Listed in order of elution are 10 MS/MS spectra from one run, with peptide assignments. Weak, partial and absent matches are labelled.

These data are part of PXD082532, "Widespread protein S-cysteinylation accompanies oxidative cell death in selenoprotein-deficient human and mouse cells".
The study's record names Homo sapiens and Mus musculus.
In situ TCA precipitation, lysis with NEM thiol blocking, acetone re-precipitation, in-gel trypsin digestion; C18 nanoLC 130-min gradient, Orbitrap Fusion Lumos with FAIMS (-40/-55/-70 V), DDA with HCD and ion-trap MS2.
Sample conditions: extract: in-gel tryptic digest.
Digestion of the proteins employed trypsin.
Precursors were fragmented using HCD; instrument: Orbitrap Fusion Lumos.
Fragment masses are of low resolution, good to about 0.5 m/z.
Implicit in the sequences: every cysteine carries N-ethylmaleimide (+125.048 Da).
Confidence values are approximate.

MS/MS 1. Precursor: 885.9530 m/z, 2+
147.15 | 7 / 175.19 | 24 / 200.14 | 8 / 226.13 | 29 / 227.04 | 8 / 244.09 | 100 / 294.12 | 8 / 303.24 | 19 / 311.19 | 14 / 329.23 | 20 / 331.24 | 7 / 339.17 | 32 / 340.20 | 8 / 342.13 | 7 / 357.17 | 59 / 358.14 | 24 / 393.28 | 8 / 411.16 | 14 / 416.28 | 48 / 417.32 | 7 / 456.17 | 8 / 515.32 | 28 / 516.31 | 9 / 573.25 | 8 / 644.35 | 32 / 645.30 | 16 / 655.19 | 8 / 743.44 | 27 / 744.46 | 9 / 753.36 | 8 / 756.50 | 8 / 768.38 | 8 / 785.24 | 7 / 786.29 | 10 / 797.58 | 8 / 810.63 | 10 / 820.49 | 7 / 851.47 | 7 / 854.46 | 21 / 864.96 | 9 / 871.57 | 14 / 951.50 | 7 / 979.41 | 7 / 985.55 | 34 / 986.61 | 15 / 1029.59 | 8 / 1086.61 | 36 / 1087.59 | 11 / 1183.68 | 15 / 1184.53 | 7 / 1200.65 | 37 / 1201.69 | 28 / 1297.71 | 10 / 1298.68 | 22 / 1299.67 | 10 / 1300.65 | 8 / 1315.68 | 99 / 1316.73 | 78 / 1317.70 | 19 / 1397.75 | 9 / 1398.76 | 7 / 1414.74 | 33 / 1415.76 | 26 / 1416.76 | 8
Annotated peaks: 175.19: y1, 226.13: b2-H2O, 244.09: b2, 303.24: y2, 329.23: a3, 339.17: b3-H2O, 357.17: b3, 416.28: y3, 417.32: y3 13C, 456.17: b4, 515.32: y4, 516.31: y4 13C, 644.35: y5, 645.30: y5 13C, 743.44: y6, 744.46: y6 13C, 768.38: b7-H2O, 786.29: b7, 854.46: y7-NH3, 871.57: y7, 985.55: y8, 986.61: y8 13C, 1086.61: y9, 1087.59: y9 13C, 1183.68: y10-NH3, 1184.53: y10-NH3 13C, 1200.65: y10, 1201.69: y10 13C, 1297.71: y11-H2O, 1298.68: y11-NH3, 1299.67: y11-NH3 13C, 1315.68: y11, 1316.73: y11 13C, 1397.75: y12-NH3, 1398.76: y12-NH3 13C, 1414.74: y12, 1415.76: y12 13C
Assignment: [+42.0106]-SNLVDNTNQVEVLQR (75%)
Measured neutral mass: 1769.891 Da

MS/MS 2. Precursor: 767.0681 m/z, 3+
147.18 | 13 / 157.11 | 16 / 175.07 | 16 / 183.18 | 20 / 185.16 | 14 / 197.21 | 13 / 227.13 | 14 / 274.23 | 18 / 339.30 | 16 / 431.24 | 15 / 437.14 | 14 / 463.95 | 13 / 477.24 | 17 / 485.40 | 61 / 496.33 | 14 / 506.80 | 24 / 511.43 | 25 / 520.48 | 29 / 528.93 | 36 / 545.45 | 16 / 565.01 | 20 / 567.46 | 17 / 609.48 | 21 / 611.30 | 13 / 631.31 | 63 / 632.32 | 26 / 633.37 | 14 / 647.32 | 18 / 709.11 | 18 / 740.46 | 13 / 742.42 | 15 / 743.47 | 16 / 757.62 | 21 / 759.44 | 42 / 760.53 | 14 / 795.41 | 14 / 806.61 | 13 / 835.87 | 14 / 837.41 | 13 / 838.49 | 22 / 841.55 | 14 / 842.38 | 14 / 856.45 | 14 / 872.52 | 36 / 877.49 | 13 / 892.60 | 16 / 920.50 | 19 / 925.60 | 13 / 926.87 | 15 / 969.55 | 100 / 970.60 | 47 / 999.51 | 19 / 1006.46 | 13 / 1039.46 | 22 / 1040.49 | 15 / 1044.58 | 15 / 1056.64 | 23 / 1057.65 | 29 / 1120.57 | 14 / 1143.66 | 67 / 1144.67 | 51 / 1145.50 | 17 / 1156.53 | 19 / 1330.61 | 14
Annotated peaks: 157.11: y1-H2O, 175.07: y1, 431.24: y3, 485.40: y8(2+), 496.33: b4-H2O, 528.93: y9(2+), 609.48: b5-H2O, 631.31: y5, 632.32: y5 13C, 742.42: b6, 759.44: y6, 760.53: y6 13C, 837.41: y15(2+), 838.49: b7-H2O, 856.45: b7, 872.52: y7, 969.55: y8, 1056.64: y9, 1057.65: b9, 1143.66: y10, 1144.67: y10 13C, 1156.53: b10, 1330.61: b12
Assignment: [+42.0106]-LKETIDNNSVSSPLQSLQQR (55%)
Measured neutral mass: 2298.182 Da

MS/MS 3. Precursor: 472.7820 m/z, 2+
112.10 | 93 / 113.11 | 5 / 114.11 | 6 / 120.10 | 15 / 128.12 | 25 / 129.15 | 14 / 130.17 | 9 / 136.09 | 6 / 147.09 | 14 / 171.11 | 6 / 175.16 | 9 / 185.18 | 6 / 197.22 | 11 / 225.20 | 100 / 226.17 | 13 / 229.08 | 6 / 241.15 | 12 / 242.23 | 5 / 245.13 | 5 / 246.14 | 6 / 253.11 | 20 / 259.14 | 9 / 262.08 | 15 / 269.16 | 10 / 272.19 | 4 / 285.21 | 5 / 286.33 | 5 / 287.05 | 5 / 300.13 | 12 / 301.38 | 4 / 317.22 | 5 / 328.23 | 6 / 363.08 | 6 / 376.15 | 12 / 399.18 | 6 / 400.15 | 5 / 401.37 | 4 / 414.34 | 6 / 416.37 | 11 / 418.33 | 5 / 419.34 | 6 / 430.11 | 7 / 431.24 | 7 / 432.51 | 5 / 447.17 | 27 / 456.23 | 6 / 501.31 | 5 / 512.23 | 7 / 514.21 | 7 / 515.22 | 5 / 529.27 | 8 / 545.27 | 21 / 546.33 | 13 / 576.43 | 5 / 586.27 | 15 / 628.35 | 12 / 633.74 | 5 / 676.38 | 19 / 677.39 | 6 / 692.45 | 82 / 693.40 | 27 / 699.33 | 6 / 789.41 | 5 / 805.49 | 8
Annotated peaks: 112.10: a1, 120.10: imm(F), 147.09: y1, 225.20: a2, 229.08: y2-NH3, 246.14: y2, 253.11: b2, 300.13: y3-NH3, 317.22: y3, 431.24: y4, 514.21: b4, 545.27: y5, 628.35: b5, 692.45: y6, 693.40: y6 13C, 699.33: b6, 805.49: y7
Assignment: [+26.0157]-ILFNNAVK (90%)
Measured neutral mass: 943.549 Da

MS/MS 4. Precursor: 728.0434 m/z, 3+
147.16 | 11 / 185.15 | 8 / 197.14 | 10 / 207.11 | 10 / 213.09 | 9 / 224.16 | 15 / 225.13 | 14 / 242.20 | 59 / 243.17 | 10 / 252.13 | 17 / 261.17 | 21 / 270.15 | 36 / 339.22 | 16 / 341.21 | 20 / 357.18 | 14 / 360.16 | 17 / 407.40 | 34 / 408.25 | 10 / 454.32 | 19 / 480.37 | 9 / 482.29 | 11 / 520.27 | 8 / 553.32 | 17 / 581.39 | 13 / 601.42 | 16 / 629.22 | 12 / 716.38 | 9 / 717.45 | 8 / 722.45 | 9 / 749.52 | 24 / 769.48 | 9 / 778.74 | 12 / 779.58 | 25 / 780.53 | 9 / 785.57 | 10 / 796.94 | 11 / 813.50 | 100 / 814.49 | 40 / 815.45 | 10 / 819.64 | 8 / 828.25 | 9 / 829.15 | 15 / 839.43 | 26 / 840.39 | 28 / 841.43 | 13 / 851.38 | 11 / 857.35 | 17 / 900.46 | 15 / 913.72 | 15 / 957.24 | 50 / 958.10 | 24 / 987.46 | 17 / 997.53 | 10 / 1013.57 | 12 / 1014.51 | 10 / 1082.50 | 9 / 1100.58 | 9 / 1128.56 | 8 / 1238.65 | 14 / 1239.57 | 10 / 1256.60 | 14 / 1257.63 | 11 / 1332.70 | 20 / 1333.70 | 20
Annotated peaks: 147.16: y1, 242.20: a2, 252.13: b2-H2O, 261.17: y2, 270.15: b2, 339.22: b3-H2O, 357.18: b3, 360.16: y3, 407.40: y7(2+), 454.32: b9(2+), 601.42: y5, 716.38: y6, 813.50: y7, 814.49: y7 13C, 913.72: y17(2+), 957.24: y18(2+), 1013.57: y9, 1128.56: y10, 1256.60: b12, 1257.63: b12 13C, 1332.70: y12, 1333.70: y12 13C
Assignment: [+42.0106]-NLSLSGHVGFDSLPDQLVNK (85%)
Measured neutral mass: 2181.108 Da

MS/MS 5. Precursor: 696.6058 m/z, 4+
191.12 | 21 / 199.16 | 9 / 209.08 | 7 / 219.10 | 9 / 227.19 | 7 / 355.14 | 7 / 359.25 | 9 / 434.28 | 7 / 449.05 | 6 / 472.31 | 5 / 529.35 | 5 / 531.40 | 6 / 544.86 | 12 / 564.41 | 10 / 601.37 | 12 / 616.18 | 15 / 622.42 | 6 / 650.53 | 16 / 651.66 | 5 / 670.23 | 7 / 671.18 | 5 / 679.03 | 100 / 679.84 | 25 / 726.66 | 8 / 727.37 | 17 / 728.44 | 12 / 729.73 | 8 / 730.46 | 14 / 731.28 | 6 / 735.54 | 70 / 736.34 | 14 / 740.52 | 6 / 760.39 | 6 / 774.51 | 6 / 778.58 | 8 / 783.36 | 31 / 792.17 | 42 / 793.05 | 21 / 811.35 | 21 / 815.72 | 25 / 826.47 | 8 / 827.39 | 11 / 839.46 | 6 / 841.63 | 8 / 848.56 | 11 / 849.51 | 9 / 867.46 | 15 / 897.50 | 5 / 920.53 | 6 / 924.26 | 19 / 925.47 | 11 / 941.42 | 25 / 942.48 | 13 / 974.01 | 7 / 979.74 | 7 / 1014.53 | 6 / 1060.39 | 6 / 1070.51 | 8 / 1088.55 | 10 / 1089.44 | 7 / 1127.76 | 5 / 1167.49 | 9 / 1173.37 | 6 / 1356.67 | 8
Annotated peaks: 199.16: a2, 209.08: b2-H2O, 227.19: b2, 355.14: b3, 359.25: y3, 434.28: y7(2+), 544.86: b9(2+), 564.41: y9(2+), 601.37: y5, 650.53: y11(2+), 679.03: y12(2+), 727.37: b6, 730.46: y6, 731.28: y6 13C, 735.54: y13(2+), 783.36: y14-H2O(2+) or y14-NH3(2+), 792.17: y14(2+), 826.47: b7, 839.46: y15-H2O(2+), 841.63: b22(3+), 848.56: y15(2+), 867.46: y7, 941.42: b8, 942.48: b8 13C, 979.74: y17(2+), 1014.53: y8, 1070.51: b9-H2O, 1088.55: b9, 1089.44: b9 13C, 1127.76: y9, 1356.67: y12
Assignment: [+42.0106]-LAQENEVDFILLGGDLFHENKPSR (85%)
Measured neutral mass: 2782.394 Da

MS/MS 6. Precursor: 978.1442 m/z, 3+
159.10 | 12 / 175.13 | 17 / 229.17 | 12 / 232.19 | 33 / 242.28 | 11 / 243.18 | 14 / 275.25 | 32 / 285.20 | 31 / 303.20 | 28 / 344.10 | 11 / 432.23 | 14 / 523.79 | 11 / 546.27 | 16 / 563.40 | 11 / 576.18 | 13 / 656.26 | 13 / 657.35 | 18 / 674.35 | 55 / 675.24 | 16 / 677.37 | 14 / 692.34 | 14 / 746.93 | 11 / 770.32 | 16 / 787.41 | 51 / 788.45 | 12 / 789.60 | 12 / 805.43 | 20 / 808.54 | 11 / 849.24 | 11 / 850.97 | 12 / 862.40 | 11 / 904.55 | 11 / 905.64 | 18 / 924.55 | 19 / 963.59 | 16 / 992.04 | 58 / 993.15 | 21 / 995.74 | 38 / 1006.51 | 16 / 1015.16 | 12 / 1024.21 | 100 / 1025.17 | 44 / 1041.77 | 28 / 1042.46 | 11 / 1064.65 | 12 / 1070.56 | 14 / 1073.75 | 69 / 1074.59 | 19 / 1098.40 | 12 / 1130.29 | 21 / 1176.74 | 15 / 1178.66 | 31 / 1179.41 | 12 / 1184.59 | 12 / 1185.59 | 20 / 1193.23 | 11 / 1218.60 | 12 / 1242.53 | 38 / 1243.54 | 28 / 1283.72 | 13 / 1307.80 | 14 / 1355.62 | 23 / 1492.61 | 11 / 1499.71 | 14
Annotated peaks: 175.13: y1, 232.19: y2, 275.25: a2, 285.20: b2-H2O, 303.20: b2, 432.23: b3, 546.27: b4, 576.18: y6, 656.26: b5-H2O, 657.35: b5-NH3, 674.35: b5, 675.24: b5 13C, 677.37: y7, 746.93: y14(2+), 770.32: b6-NH3, 787.41: b6, 788.45: b6 13C, 995.74: y19(2+), 1015.16: y20-H2O(2+), 1024.21: y20(2+), 1064.65: y21-H2O(2+), 1070.56: y10, 1073.75: y21(2+), 1130.29: y22(2+), 1185.59: y11, 1242.53: y12, 1243.54: y12 13C, 1355.62: y13, 1492.61: y14
Assignment: [+42.0106]-LFENQLVGPESIAHIGDVM[+15.9949]FTGTADGR (80%)
Measured neutral mass: 2931.411 Da

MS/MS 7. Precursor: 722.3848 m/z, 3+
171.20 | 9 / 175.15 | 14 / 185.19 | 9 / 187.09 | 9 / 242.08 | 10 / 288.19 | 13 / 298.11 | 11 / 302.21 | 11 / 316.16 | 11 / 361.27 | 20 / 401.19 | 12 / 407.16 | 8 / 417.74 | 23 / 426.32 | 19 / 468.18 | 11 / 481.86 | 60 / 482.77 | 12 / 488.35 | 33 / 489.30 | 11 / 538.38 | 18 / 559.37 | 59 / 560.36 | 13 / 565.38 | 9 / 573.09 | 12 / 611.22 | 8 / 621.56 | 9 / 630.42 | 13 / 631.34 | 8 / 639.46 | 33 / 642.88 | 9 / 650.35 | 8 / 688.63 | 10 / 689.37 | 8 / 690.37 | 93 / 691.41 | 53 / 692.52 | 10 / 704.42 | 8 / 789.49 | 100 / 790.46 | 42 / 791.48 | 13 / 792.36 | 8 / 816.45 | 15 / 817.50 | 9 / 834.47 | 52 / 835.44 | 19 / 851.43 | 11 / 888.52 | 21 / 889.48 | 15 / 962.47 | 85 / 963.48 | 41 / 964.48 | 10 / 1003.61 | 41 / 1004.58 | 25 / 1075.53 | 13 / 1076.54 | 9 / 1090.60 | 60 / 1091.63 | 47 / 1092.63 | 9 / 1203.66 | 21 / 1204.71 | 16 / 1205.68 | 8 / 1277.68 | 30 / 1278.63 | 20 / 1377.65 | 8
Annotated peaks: 175.15: y1, 242.08: a2, 288.19: y2, 361.27: b6(2+), 401.19: y3, 407.16: b3, 417.74: b7(2+), 481.86: b8(2+), 488.35: y4, 489.30: y4 13C, 538.38: b9(2+), 559.37: y5, 560.36: y5 13C, 630.42: b11-H2O(2+), 639.46: b11(2+), 650.35: b5, 690.37: y6, 691.41: y6 13C, 789.49: y7, 790.46: y7 13C, 834.47: b7, 835.44: b7 13C, 888.52: y8, 889.48: y8 13C, 962.47: b8, 963.48: b8 13C, 1003.61: y9, 1004.58: y9 13C, 1075.53: b9, 1076.54: b9 13C, 1090.60: y10, 1091.63: y10 13C, 1203.66: y11, 1204.71: y11 13C, 1277.68: b11, 1278.63: b11 13C
Assignment: [+42.0106]-VQHQDALQISDVVMASLLR (45%)
Measured neutral mass: 2164.133 Da

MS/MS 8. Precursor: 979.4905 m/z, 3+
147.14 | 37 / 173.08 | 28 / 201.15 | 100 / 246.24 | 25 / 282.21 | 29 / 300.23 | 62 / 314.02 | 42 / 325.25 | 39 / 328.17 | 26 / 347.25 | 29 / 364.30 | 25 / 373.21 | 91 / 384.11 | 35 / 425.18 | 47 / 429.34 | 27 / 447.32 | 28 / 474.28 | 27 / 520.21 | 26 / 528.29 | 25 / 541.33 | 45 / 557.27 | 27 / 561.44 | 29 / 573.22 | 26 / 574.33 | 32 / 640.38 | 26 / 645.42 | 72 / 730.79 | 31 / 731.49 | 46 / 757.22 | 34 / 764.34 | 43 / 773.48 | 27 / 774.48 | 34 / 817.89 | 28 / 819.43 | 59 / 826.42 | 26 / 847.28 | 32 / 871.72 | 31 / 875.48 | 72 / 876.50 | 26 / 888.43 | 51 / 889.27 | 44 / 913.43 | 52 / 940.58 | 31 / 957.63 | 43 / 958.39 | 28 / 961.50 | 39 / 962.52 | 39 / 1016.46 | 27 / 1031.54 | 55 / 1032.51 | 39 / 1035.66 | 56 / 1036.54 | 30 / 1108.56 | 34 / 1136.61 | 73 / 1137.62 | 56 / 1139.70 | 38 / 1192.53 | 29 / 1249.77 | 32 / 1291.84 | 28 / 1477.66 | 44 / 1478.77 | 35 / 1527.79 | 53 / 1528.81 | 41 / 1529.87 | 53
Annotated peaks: 147.14: y1, 173.08: a2, 201.15: b2, 246.24: y2, 282.21: b3-H2O, 300.23: b3, 347.25: y3, 447.32: b4, 557.27: y5-NH3, 574.33: y5, 645.42: y6, 773.48: y7, 819.43: b7, 888.43: y8, 1035.66: y9, 1036.54: y9 13C, 1136.61: y10, 1137.62: y10 13C, 1249.77: y11, 1477.66: y12, 1478.77: y12 13C
Assignment: EAVFPFQPGSVAEVCITFDQANLTVK with an M+1 precursor (99%)
Measured neutral mass: 2935.450 Da (M+1 peak)

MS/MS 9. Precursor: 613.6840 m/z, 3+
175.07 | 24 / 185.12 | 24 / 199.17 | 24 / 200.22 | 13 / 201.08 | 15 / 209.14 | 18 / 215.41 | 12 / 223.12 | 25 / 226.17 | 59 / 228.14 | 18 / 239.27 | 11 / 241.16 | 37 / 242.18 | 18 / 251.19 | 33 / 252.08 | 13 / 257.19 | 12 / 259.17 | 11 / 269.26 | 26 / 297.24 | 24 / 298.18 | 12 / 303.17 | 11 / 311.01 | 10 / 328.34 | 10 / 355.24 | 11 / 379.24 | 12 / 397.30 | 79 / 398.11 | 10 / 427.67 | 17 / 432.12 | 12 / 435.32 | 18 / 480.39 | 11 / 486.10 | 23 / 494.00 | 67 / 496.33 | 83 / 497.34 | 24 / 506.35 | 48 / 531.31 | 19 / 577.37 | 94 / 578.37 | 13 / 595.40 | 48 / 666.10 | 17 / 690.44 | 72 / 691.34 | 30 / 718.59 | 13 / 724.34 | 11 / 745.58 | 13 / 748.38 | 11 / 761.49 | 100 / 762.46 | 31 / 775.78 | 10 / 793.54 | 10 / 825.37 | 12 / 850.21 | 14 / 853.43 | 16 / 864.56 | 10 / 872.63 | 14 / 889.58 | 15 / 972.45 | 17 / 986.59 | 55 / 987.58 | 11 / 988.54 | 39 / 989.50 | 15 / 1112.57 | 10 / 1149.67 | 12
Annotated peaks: 175.07: y1, 241.16: a2, 251.19: b2-H2O, 269.26: b2, 379.24: b3-H2O, 397.30: b3, 398.11: b3 13C, 435.32: y3, 494.00: y9(2+), 496.33: b4, 497.34: b4 13C, 506.35: y4, 577.37: y5, 595.40: b5, 690.44: y6, 691.34: y6 13C, 724.34: b6, 761.49: y7, 762.46: y7 13C, 853.43: b7, 889.58: y8, 986.59: y9, 987.58: y9 13C, 1149.67: b10
Assignment: [+42.0106]-LLQVVEEPQALAAFLR (85%)
Measured neutral mass: 1838.030 Da

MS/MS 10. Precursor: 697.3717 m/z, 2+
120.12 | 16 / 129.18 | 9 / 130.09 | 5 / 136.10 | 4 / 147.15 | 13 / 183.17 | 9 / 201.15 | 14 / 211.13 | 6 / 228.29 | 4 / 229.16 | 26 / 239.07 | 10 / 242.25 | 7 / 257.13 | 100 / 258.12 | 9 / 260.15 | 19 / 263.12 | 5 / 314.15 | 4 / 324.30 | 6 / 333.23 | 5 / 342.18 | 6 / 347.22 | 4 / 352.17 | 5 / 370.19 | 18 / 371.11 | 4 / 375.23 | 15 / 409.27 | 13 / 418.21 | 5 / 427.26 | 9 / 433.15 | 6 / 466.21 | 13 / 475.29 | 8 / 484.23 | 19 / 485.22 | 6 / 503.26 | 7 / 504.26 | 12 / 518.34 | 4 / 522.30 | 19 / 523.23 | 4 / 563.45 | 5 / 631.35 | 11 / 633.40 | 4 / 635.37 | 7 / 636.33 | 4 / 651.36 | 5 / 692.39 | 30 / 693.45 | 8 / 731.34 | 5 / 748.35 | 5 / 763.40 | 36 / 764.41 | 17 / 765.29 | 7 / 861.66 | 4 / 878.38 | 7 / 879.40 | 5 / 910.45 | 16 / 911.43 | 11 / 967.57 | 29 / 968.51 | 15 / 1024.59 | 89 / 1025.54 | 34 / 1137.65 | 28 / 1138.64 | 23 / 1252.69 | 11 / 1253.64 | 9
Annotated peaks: 120.12: imm(F), 129.18: y1-H2O, 147.15: y1, 229.16: a2, 239.07: b2-H2O, 242.25: y2-H2O, 257.13: b2, 260.15: y2, 342.18: a3, 352.17: b3-H2O, 370.19: b3, 371.11: b3 13C, 375.23: y3, 409.27: b4-H2O, 427.26: b4, 466.21: b5-H2O, 475.29: y9-H2O(2+), 484.23: b5, 485.22: b5 13C, 504.26: y4-H2O, 522.30: y4, 523.23: y4 13C, 631.35: b6, 635.37: y5, 636.33: y5 13C, 692.39: y6, 693.45: y6 13C, 731.34: a8, 763.40: y7, 764.41: y7 13C, 910.45: y8, 911.43: y8 13C, 967.57: y9, 968.51: y9 13C, 1024.59: y10, 1025.54: y10 13C, 1137.65: y11, 1138.64: y11 13C, 1252.69: y12, 1253.64: y12 13C
Assignment: [+42.0106]-VDLGGFAGLFDLK (85%)
Measured neutral mass: 1392.729 Da